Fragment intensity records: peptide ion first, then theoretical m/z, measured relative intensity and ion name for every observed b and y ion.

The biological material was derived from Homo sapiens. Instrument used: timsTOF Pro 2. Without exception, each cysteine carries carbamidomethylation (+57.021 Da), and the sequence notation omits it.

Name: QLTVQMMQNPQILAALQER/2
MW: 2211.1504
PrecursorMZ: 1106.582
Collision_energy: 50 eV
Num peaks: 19
343.198 79 b3
432.220 54 y3
545.304 72 y4
570.325 59 b5
616.341 56 y5
687.378 100 y6
701.365 43 b6
800.462 56 y7
832.406 58 b7
913.547 46 y8
960.464 51 b8
1041.605 62 y9
1074.507 63 b9
1138.658 47 y10
1171.560 47 b10
1252.701 46 y11
1299.618 30 b11
1380.759 60 y12
1412.703 84 b12

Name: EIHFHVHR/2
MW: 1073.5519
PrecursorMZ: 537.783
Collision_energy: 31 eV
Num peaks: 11
312.178 59 y2
380.193 94 b3
411.246 63 y3
527.261 6 b4
548.305 100 y4
664.320 37 b5
695.374 95 y5
763.389 49 b6
832.432 75 y6
900.448 37 b7
945.517 58 y7

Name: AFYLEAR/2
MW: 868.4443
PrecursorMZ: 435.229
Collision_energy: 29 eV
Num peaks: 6
246.156 34 y2
375.199 19 y3
382.176 12 b3
488.283 45 y4
651.346 100 y5
798.414 15 y6

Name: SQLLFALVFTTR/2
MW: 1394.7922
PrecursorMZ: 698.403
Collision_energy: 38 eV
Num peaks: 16
276.167 26 y2
329.182 46 b3
377.214 26 y3
442.266 47 b4
524.283 48 y4
589.334 13 b5
623.351 29 y5
660.372 21 b6
736.435 34 y6
773.456 12 b7
807.472 26 y7
872.524 17 b8
954.541 100 y8
1019.592 20 b9
1067.625 39 y9
1180.709 13 y10

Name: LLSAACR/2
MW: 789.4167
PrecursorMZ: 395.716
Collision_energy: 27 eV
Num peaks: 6
227.175 17 b2
335.150 16 y2
406.187 26 y3
477.224 23 y4
564.256 100 y5
677.340 41 y6

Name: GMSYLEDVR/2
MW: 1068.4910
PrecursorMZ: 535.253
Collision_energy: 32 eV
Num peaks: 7
274.187 74 y2
389.214 32 y3
439.165 21 b4
518.257 28 y4
631.341 100 y5
794.404 19 y6
881.436 42 y7

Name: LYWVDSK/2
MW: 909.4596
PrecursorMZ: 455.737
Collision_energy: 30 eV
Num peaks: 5
349.172 69 y3
448.240 29 y4
463.234 34 b3
634.320 100 y5
797.383 89 y6

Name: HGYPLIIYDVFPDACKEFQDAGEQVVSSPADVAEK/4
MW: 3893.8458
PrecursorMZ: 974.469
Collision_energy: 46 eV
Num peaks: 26
347.193 56 y3
358.151 51 b3
397.732 89 b7(2+)
446.261 63 y4
568.288 73 b5
586.311 100 b10(2+)
632.325 75 y6
681.372 87 b6
729.378 100 y7
794.456 44 b7
801.386 41 y16(2+)
816.410 52 y8
903.442 50 y9
1002.510 58 y10
1003.471 41 y19(2+)
1072.546 31 b9
1083.522 27 b18(2+)
1101.579 23 y11
1147.551 39 b19(2+)
1171.615 32 b10
1205.065 58 b20(2+)
1289.092 60 y24(2+)
1318.683 33 b11
1333.615 68 b23(2+)
1397.645 44 b24(2+)
1530.763 29 b13

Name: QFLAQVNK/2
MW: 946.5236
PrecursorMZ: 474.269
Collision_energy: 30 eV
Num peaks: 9
261.156 22 y2
360.224 46 y3
460.255 72 b4
488.283 29 y4
559.320 100 y5
672.404 30 y6
687.382 12 b6
801.425 28 b7
819.472 37 y7

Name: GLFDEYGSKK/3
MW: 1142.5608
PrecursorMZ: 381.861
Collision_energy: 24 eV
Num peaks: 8
362.240 28 y3
413.701 50 y7(2+)
419.261 48 y4
487.235 93 y8(2+)
582.325 100 y5
711.367 42 y6
826.394 59 y7
973.463 25 y8

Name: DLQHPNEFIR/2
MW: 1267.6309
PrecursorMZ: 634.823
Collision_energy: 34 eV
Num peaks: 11
357.177 32 b3
435.271 25 y3
494.236 49 b4
564.314 25 y4
678.357 30 y5
775.410 100 y6
834.374 15 b7
912.469 66 y7
981.442 22 b8
1040.527 22 y8
1094.526 12 b9

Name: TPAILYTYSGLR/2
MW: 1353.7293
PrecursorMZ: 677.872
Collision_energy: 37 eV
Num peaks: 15
270.145 16 b3
345.224 17 y3
383.229 56 b4
432.257 17 y4
496.313 36 b5
595.320 39 y5
659.376 13 b6
696.367 17 y6
760.424 18 b7
859.431 49 y7
923.487 9 b8
972.515 100 y8
1085.599 15 y9
1156.636 22 y10
1253.689 12 y11